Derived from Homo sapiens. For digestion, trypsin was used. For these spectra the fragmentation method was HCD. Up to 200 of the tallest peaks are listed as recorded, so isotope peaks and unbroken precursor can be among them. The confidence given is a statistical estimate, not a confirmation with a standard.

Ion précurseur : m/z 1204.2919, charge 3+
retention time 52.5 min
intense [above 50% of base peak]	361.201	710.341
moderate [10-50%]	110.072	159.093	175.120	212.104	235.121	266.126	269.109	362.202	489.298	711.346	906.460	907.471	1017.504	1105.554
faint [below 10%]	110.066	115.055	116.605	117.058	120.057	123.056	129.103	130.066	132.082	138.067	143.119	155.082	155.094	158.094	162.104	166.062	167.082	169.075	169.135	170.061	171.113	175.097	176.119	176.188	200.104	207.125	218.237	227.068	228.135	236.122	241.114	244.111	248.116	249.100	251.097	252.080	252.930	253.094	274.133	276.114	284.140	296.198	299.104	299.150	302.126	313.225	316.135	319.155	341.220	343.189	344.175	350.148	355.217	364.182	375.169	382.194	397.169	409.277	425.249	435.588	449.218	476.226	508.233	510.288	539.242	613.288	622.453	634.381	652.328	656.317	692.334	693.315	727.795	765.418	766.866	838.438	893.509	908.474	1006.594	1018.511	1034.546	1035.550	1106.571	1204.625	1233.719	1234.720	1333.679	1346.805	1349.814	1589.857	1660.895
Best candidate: KLMHQAALLGGLIQDAPNYGWEVAQPVPHDWR
Assignment confidence: 0.90
Modifications: none | Formula: C165H248N46O44S | Precursor mass error: +6.5 ppm | Protein: Thioredoxin reductase 2, mitochondrial (TXNRD2, Q9NNW7) | Measured neutral mass: 3609.854 Da
Matched peaks: 175.120: y1, 361.201: y2, 476.226: y3, 613.288: y4, 710.341: y5, 906.460: y7, 1105.554: y9, 1333.679: y11, 510.288: b4, 893.509: b8, 1006.594: b9, 1233.719: b12, 1346.805: b13, 158.094: y1-17, 343.189: y2-18, 344.175: y2-17, 692.334: y5-18, 693.315: y5-17, 1017.504: y8-17, 355.217: b3-18, 143.119: internal LG-28, 171.113: internal LG, 200.104: internal QA, 207.125: internal PH-28, 212.104: internal PN, 228.135: internal LGG, 235.121: internal PH, 241.114: internal MH-28, 244.111: internal GW, 253.094: internal HD, 266.126: internal HQ, 269.109: internal MH, 341.220: internal LLGG, 350.148: internal PHD, 375.169: internal PNY, 382.194: internal LMH, 397.169: internal MHQ, 449.218: internal VPHD, 110.072: immonium H, 159.093: immonium W, 236.122: internal PH isotope, 362.202: y2 isotope, 711.346: y5 isotope, 907.471: y7 isotope, 908.474: y7 2nd isotope, 1018.511: y8-17 isotope, 1234.720: b12 isotope